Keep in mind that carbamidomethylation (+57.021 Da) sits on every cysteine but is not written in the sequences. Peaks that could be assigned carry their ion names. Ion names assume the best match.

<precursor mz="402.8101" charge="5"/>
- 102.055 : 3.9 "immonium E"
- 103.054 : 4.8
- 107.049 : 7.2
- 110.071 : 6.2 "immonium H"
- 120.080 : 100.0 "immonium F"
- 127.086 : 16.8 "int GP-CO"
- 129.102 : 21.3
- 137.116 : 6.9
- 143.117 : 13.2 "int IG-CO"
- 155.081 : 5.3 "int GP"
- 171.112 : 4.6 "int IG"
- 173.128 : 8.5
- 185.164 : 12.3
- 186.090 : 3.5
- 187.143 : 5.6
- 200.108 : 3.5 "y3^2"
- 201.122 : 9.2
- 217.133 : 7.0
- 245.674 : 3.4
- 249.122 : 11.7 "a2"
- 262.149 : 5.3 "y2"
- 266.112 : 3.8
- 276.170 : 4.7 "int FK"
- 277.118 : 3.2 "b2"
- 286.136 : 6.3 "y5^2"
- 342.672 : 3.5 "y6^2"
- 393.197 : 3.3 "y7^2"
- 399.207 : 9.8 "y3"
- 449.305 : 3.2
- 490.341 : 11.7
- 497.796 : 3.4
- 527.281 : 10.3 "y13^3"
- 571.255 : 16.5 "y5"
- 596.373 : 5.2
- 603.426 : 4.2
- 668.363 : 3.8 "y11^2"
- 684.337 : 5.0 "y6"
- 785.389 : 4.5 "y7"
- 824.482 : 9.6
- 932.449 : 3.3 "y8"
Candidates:
- FEGPPFKFKFTIGDHSR [secure, 99%]
Mods: none; Molecular formula: C96H136N24O24; Calculated monoisotopic mass: 2009.0159 Da; Error: -0.9 ppm; Bond coverage: 9 of 16; Protein match: WD repeat-containing protein 1 (WDR1, O75083); Residues: 174-190; Organism: Homo sapiens; Order not fixed by the main ion series: F1-E2, G3-P4, P5-F6, K7-K9, G13-D14, S16-R17

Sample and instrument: Source species: Homo sapiens. The fragmentation method was HCD.